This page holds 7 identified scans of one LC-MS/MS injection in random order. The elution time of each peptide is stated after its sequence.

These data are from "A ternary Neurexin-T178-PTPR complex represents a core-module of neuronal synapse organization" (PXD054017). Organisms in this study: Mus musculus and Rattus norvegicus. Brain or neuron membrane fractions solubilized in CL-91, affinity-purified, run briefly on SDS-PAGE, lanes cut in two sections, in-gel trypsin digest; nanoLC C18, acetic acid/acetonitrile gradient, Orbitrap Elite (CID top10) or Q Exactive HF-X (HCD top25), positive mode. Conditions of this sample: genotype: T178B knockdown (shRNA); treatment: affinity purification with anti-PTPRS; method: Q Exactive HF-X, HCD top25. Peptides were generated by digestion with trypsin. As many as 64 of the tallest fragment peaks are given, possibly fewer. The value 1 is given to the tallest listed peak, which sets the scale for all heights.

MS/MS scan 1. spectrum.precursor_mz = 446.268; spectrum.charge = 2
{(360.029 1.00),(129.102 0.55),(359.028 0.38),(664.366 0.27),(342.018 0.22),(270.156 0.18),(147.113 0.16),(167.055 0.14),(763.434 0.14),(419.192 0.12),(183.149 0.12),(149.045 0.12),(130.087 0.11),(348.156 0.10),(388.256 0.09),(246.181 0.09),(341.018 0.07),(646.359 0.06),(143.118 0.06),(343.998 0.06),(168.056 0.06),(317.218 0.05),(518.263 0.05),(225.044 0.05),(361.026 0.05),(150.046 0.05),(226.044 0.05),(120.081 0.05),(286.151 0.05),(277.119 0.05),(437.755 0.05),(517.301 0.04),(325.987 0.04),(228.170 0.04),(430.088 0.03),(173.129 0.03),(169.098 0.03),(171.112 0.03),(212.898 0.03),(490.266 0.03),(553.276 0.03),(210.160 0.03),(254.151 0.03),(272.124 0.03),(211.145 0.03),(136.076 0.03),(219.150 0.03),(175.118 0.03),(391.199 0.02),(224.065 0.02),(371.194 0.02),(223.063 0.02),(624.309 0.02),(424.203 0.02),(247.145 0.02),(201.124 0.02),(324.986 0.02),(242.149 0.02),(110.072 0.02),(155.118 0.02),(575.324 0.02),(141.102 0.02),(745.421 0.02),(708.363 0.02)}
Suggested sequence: KVFEAAVK (prob. 99%)
Explained peaks:
imm(F) 120.081
y1-H2O+ 129.102
y1-NH3+ 130.087
y1+ 147.113
b2-H2O+ 210.160
b2-NH3+ 211.145
b2+ 228.170
internal AAV 242.149
y2+ 246.181
internal EAA 272.124
y3+ 317.218
internal FEA 348.156
internal EAAV 371.194
y4+ 388.256
internal FEAA 419.192
prec-NH3++ 437.755
y5+ 517.301
b5+ 575.324
b6+ 646.359
y6+ 664.366
b7+ 745.421
y7+ 763.434
Retention time: 24.6 min

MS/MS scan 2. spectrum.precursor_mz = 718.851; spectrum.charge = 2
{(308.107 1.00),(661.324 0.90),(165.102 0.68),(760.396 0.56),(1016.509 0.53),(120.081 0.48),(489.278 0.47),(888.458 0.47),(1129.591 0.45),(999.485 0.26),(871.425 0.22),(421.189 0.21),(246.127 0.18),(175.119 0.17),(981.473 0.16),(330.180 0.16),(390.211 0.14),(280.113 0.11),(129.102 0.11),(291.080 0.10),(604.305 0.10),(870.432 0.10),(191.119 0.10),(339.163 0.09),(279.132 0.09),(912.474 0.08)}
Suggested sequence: FC[Carbamidomethyl]IQQVGDVTNR (prob. 99%)
Explained peaks:
imm(F) 120.081
y1+ 175.119
a2+ 280.113
b2+ 308.107
y3+ 390.211
b3+ 421.189
y4+ 489.278
y5+ 604.305
y6+ 661.324
y7+ 760.396
y8-H2O+ 870.432
y8-NH3+ 871.425
y8+ 888.458
y9-NH3+ 999.485
y9+ 1016.509
y10+ 1129.591
Retention time: 48.6 min

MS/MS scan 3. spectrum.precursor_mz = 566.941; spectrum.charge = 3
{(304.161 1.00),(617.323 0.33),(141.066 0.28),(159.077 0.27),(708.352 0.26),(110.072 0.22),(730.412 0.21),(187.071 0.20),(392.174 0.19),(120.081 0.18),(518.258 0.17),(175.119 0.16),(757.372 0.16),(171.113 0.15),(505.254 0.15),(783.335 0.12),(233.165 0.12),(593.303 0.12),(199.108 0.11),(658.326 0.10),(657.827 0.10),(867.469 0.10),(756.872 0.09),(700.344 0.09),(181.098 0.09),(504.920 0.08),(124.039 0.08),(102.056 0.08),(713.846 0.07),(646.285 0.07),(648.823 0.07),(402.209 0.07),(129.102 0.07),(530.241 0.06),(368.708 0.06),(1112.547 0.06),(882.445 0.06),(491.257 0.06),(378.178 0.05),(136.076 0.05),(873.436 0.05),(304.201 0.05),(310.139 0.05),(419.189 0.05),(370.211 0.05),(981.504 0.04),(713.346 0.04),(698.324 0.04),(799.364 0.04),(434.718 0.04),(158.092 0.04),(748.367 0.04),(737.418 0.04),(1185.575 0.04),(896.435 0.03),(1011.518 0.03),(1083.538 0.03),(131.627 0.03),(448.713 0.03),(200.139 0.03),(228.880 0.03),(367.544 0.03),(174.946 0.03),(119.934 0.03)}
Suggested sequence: GEPTEGFNHLVVDER (prob. 99%)
Explained peaks:
imm(E) 102.056
imm(H) 110.072
imm(F) 120.081
y1-NH3+ 158.092
a2+ 159.077
internal PT-CO 171.113
y1+ 175.119
internal PT-H2O 181.098
b2+ 187.071
internal PT 199.108
y2+ 304.161
y3+ 419.189
y8++ 491.257
y13+++ 504.920
y13+++ 13C 505.254
y4+ 518.258
y10++ 593.303
y5+ 617.323
internal PTEGFN 646.285
y11-H2O++ 648.823
y11++ 657.827
y11++ 13C 658.326
b13++ 698.324
y12++ 708.352
y6+ 730.412
y13-NH3++ 748.367
y13++ 756.872
y13++ 13C 757.372
y7+ 867.469
y8+ 981.504
Retention time: 45.6 min

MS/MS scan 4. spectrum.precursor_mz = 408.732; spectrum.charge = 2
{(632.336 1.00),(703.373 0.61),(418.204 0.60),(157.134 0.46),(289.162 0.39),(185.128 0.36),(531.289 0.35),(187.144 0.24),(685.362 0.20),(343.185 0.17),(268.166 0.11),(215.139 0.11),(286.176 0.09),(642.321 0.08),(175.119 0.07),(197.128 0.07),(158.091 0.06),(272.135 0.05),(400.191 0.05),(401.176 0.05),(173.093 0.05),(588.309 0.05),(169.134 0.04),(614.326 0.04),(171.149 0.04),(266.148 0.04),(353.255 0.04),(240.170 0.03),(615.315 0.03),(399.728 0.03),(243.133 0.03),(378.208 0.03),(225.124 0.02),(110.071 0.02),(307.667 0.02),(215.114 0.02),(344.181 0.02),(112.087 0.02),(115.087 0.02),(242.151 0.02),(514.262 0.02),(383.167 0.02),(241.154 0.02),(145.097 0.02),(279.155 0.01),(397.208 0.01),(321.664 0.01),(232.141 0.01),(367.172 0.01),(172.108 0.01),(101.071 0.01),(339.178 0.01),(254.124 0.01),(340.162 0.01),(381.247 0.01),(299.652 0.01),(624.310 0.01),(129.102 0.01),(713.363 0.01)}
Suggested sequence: IATLEGGR (prob. 99%)
Explained peaks:
imm(R-NH3) 112.087
internal AT-CO 145.097
a2+ 157.134
y1-NH3+ 158.091
internal AT 173.093
y1+ 175.119
b2+ 185.128
internal TL-CO 187.144
internal TL-H2O 197.128
y2-NH3+ 215.114
internal TL 215.139
internal LE-H2O 225.124
y2+ 232.141
internal LE 243.133
y5++ 266.148
b3-H2O+ 268.166
y3-NH3+ 272.135
b3+ 286.176
y3+ 289.162
y6-H2O++ 307.667
y7-H2O++ 343.185
internal TLE 344.181
b4-H2O+ 381.247
prec-H2O++ 399.728
y4-H2O+ 400.191
y4-NH3+ 401.176
y4+ 418.204
y5-NH3+ 514.262
y5+ 531.289
y6-H2O+ 614.326
y6-NH3+ 615.315
y6+ 632.336
y7-H2O+ 685.362
y7+ 703.373
Retention time: 25.7 min

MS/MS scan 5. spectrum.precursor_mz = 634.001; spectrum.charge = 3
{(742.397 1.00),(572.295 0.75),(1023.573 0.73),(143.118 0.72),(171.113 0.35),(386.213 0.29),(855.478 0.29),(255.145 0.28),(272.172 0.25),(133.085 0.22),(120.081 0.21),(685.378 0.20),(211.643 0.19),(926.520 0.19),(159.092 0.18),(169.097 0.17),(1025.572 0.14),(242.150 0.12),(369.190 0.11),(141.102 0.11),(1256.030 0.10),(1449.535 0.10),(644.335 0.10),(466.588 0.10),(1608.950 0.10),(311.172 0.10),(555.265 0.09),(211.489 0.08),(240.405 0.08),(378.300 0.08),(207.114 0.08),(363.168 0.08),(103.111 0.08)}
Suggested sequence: GIASFQC[Carbamidomethyl]LPALGLWNPR (prob. 99%)
Explained peaks:
imm(F) 120.081
internal PA-CO 141.102
a2+ 143.118
imm(W) 159.092
internal PA 169.097
b2+ 171.113
b3+ 242.150
y2-NH3+ 255.145
y2+ 272.172
b4-H2O+ 311.172
internal SFQ 363.168
y3-NH3+ 369.190
y3+ 386.213
y4-NH3+ 555.265
y4+ 572.295
y5+ 685.378
y6+ 742.397
y7+ 855.478
y8+ 926.520
y9+ 1023.573
Retention time: 72.3 min

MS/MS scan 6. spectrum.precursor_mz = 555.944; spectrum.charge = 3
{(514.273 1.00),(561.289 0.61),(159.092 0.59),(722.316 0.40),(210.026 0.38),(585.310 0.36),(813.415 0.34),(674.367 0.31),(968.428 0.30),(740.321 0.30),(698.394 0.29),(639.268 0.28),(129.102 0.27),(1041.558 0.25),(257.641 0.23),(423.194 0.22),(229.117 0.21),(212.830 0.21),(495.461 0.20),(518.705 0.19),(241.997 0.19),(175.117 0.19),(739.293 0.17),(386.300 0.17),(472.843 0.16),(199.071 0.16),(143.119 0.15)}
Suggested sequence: HDAVTDTIDIAPNQR (prob. 99%)
Explained peaks:
y1+ 175.117
internal ID 229.117
y4++ 257.641
b4+ 423.194
y4+ 514.273
y5+ 585.310
b6+ 639.268
y6+ 698.394
b7-H2O+ 722.316
b7+ 740.321
y7+ 813.415
b9+ 968.428
Retention time: 42.5 min

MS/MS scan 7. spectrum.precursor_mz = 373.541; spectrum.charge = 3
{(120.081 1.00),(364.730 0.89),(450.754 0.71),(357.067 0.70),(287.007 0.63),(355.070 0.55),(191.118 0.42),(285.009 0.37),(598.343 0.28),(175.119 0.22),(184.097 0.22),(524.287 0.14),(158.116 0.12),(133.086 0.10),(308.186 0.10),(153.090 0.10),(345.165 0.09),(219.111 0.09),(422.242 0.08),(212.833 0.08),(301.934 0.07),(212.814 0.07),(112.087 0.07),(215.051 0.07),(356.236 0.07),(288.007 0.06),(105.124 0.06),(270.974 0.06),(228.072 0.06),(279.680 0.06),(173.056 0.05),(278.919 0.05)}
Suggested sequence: AFGDLGNLRR (prob. 99%)
Explained peaks:
imm(R-NH3) 112.087
imm(F) 120.081
internal GD 173.056
y1+ 175.119
a2+ 191.118
b2+ 219.111
y4++ 279.680
y5++ 308.186
y6++ 364.730
y7++ 422.242
y8++ 450.754
y9++ 524.287
y5-NH3+ 598.343
Retention time: 42.7 min